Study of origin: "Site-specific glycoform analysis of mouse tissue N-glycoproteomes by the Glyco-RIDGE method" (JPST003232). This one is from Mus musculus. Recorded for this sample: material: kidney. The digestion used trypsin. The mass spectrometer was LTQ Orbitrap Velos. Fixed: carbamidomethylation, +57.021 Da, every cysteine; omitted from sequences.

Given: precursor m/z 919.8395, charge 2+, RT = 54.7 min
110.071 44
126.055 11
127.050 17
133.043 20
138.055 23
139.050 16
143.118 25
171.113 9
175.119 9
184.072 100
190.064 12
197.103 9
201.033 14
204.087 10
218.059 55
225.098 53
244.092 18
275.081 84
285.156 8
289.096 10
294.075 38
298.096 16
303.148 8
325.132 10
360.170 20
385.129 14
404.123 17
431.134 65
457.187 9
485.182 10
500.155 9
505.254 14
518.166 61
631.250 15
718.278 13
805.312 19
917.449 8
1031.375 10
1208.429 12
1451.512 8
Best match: GCGINECQDSSISHCD
Confidence in the match: 99%
Modifications: only the fixed ones | Source protein: Low-density lipoprotein receptor-related protein 2 (Lrp2, A2ARV4) | Location: 3110-3125 | Neutral mass: 1837.664 Da | Order taken from the database: G1-C2, N5-E6, C7-D9, C15-D16
Peak labels:
y2: 294.075
y3: 431.134
y4: 518.166
y6: 718.278
y7: 805.312
y12: 1451.512
b2: 218.059
b3: 275.081
b6: 631.250
b11: 1208.429
y4-18: 500.155
y9-17: 1031.375
b5-17: 485.182
a2: 190.064
int. GI-28: 143.118
int. GI: 171.113
int. SH-28: 197.103
int. SH: 225.098
int. NE: 244.092
int. GIN: 285.156
int. CQ: 289.096
int. HC: 298.096
int. SHC: 385.129
int. NEC: 404.123
imm. H: 110.071
imm. C(cam): 133.043